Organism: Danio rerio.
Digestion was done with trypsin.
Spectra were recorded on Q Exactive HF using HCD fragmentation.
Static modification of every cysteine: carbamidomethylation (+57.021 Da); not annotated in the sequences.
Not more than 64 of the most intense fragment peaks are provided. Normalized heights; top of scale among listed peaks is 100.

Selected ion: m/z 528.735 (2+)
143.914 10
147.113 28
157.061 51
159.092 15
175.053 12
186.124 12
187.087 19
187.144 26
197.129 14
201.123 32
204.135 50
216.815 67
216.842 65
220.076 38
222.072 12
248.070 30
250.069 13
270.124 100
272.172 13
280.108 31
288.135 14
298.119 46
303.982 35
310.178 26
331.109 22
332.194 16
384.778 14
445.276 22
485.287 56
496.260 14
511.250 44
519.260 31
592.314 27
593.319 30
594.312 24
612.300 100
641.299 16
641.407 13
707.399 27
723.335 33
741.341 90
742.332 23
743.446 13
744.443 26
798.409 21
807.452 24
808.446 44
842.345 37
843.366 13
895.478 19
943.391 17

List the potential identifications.
EWETSNYK - very high, 98%

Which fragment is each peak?
612.300: y5; 741.341: y6; 298.119: b2-18; 511.250: y4; 723.335: y6-18; 147.113: y1; 310.178: y2; 159.092: imm(W); 288.135: a2

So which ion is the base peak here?
Identity of m/z 612.300: y5 - the last 5 residues (TSNYK), charge 1+.